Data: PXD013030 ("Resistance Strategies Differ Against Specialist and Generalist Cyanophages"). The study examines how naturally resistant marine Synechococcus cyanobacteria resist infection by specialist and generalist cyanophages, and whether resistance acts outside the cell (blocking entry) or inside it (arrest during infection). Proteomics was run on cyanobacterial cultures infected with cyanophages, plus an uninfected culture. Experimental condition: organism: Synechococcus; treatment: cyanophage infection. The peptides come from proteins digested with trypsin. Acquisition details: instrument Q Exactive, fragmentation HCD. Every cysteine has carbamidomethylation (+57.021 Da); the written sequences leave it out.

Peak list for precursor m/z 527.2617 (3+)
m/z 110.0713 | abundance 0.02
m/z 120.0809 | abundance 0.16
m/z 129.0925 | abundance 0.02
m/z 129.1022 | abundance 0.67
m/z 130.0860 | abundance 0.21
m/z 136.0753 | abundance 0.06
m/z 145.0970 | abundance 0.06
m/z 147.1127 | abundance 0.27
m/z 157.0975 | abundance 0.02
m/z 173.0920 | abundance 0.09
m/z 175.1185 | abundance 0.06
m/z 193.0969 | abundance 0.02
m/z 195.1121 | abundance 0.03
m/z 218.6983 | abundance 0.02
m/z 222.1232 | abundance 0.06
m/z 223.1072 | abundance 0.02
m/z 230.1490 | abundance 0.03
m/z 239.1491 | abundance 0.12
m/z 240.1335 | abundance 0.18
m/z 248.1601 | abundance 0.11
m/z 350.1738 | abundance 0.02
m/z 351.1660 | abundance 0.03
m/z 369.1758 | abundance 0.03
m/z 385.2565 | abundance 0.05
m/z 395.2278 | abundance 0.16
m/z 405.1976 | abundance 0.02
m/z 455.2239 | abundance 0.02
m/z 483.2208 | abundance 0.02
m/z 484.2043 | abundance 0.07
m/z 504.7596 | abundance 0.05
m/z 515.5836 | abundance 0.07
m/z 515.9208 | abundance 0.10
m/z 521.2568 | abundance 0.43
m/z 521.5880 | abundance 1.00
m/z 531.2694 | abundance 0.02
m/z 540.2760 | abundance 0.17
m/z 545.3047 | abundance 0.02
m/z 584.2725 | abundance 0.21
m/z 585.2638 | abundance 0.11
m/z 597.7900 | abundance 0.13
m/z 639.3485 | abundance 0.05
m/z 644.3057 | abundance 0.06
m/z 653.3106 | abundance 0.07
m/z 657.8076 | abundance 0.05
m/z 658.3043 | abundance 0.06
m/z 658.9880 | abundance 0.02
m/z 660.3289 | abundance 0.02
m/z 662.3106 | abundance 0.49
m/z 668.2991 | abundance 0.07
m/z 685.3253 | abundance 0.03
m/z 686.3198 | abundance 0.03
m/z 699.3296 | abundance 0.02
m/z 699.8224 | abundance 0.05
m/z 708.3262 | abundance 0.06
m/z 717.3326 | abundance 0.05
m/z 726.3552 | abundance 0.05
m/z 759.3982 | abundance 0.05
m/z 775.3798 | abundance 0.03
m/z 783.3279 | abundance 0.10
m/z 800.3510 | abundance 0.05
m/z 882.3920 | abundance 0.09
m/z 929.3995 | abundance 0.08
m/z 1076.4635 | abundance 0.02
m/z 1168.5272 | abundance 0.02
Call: QKEDAVRDQDFTK
Match confidence: 0.99
PTMs: none
Theoretical neutral mass: 1578.7638 Da
Error: -0.3 ppm
Explained intensity: 75%
Backbone bonds with an ion: 9 of 12
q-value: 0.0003
Measured neutral mass: 1578.763 Da
Order taken from the database: R7-D10
Assigned peaks:
m/z 110.0713 | abundance 0.02 | ann ?
m/z 120.0809 | abundance 0.16 | ann b2-H2O^2
m/z 129.0925 | abundance 0.02 | ann ?
m/z 129.1022 | abundance 0.67 | ann y1-H2O
m/z 130.0860 | abundance 0.21 | ann y1-NH3
m/z 136.0753 | abundance 0.06 | ann ?
m/z 145.0970 | abundance 0.06 | ann ?
m/z 147.1127 | abundance 0.27 | ann y1
m/z 157.0975 | abundance 0.02 | ann ?
m/z 173.0920 | abundance 0.09 | ann ?
m/z 175.1185 | abundance 0.06 | ann ?
m/z 193.0969 | abundance 0.02 | ann ?
m/z 195.1121 | abundance 0.03 | ann ?
m/z 218.6983 | abundance 0.02 | ann ?
m/z 222.1232 | abundance 0.06 | ann ?
m/z 223.1072 | abundance 0.02 | ann ?
m/z 230.1490 | abundance 0.03 | ann y2-H2O
m/z 239.1491 | abundance 0.12 | ann b2-H2O
m/z 240.1335 | abundance 0.18 | ann b2-NH3
m/z 248.1601 | abundance 0.11 | ann y2
m/z 350.1738 | abundance 0.02 | ann ?
m/z 351.1660 | abundance 0.03 | ann ?
m/z 369.1758 | abundance 0.03 | ann b3-NH3
m/z 385.2565 | abundance 0.05 | ann ?
m/z 395.2278 | abundance 0.16 | ann y3
m/z 405.1976 | abundance 0.02 | ann ?
m/z 455.2239 | abundance 0.02 | ann y7^2
m/z 483.2208 | abundance 0.02 | ann b4-H2O
m/z 484.2043 | abundance 0.07 | ann b4-NH3
m/z 504.7596 | abundance 0.05 | ann y8^2
m/z 515.5836 | abundance 0.07 | ann ?
m/z 515.9208 | abundance 0.10 | ann ?
m/z 521.2568 | abundance 0.43 | ann parent-H2O^3
m/z 521.5880 | abundance 1.00 | ann parent-NH3^3
m/z 531.2694 | abundance 0.02 | ann y9-H2O^2
m/z 540.2760 | abundance 0.17 | ann y9^2
m/z 545.3047 | abundance 0.02 | ann ?
m/z 584.2725 | abundance 0.21 | ann b10-H2O^2
m/z 585.2638 | abundance 0.11 | ann ?
m/z 597.7900 | abundance 0.13 | ann y10^2
m/z 639.3485 | abundance 0.05 | ann ?
m/z 644.3057 | abundance 0.06 | ann ?
m/z 653.3106 | abundance 0.07 | ann y11-H2O^2
m/z 657.8076 | abundance 0.05 | ann b11-H2O^2
m/z 658.3043 | abundance 0.06 | ann b11-NH3^2
m/z 658.9880 | abundance 0.02 | ann ?
m/z 660.3289 | abundance 0.02 | ann ?
m/z 662.3106 | abundance 0.49 | ann y11^2
m/z 668.2991 | abundance 0.07 | ann ?
m/z 685.3253 | abundance 0.03 | ann ?
m/z 686.3198 | abundance 0.03 | ann ?
m/z 699.3296 | abundance 0.02 | ann ?
m/z 699.8224 | abundance 0.05 | ann ?
m/z 708.3262 | abundance 0.06 | ann b12-H2O^2
m/z 717.3326 | abundance 0.05 | ann b12^2
m/z 726.3552 | abundance 0.05 | ann y12^2
m/z 759.3982 | abundance 0.05 | ann ?
m/z 775.3798 | abundance 0.03 | ann ?
m/z 783.3279 | abundance 0.10 | ann ?
m/z 800.3510 | abundance 0.05 | ann ?
m/z 882.3920 | abundance 0.09 | ann ?
m/z 929.3995 | abundance 0.08 | ann ?
m/z 1076.4635 | abundance 0.02 | ann ?
m/z 1168.5272 | abundance 0.02 | ann b10-NH3